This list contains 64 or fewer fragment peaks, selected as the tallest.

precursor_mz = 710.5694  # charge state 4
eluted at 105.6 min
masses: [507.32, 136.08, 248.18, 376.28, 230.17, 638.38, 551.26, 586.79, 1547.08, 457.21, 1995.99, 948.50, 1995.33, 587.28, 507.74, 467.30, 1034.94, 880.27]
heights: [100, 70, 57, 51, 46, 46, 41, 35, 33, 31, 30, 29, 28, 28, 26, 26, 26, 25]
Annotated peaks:
mz,ion
136.08,Y immonium
248.18,b(2)++
376.28,y(1)
467.30,a(2)
507.32,y(2)
638.38,y(3)
880.27,y(5)
1995.99,y(16)
Call: (+229.16)-QHM(+15.99)DSSTSAASSSNYC(+57.02)NQMMK(+229.16) - fairly confident, 85%
Molecular formula: C107[13C]8H185N31[15N]2O42S4
Calculated monoisotopic mass: 2838.2447 Da
Bonds covered: 6 of 20
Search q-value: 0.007
Source protein: Ribonuclease pancreatic (RNASE1, P61823)
Location: 37-57
Organism: Bos taurus
Observed mass: 2838.248 Da
Order not fixed by the main ion series: Q1-H2, M3-S5, S6-C16, N17-Q18

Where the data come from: organism=Mus musculus. Sample details: strain: FVB; material: embryo lysate; time: embryonic day 11.5; extract: 4xS1m aptamer RNA pulldown, RNase A eluate. The digest was prepared with trypsin. Mass spectrometer: LTQ Orbitrap Elite. Fragmentation method: HCD. The fragment scans are low resolution (about ±0.5 m/z).